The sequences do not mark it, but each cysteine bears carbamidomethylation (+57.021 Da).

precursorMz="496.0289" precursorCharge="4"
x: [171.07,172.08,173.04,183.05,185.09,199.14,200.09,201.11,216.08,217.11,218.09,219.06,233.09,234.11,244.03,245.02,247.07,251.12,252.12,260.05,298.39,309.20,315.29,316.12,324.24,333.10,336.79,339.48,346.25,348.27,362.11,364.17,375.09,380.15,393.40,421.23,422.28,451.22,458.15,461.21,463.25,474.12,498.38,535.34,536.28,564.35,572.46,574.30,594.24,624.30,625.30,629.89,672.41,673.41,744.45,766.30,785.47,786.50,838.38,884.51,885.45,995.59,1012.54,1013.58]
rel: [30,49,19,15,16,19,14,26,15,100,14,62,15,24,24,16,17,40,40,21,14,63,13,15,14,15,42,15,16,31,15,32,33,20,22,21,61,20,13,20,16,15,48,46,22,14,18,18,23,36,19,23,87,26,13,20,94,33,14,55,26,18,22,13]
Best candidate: MIK[+8.0142]NEVDMQVLHLLGPK[+8.0142]
Confidence: 99%
Mods: a heavy SILAC label on K3 and a heavy SILAC label on K17
Molecular formula: C75[13C]12H149N19[15N]4O24S2
Monoisotopic mass: 1980.0871 Da
Precursor mass error: -0.3 ppm
Matched intensity: 53%
Source protein: Glutamine--tRNA ligase (QARS1, P47897)
Residues: 164-180
Species: Homo sapiens
Precursor neutral mass: 1980.086 Da
Ions assigned:
* 217.11 = a2
* 785.47 = y7
* 672.41 = y6
* 309.20 = y3
* 422.28 = y4
* 884.51 = y8
* 535.34 = y5
* 336.79 = y6++
* 252.12 = y2
* 624.30 = b5
* 786.50 = y7 isotope
* 364.17 = b3-NH3
* 885.45 = y8 isotope
* 673.41 = y6 isotope
* 234.11 = y2-H2O
* 629.89 = y11++
* 1012.54 = y9
* 536.28 = y5 isotope
* 393.40 = y7++
* 625.30 = b5 isotope
* 572.46 = y10++
* 995.59 = y9-NH3
* 362.11 = b6++
* 838.38 = b7
* 1013.58 = y9 isotope

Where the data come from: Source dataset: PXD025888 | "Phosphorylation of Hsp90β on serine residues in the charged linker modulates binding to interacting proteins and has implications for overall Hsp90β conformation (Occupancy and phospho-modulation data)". The sample derives from Homo sapiens. Instrument used: Orbitrap Fusion. Expect fragment mass errors of up to 0.5 m/z.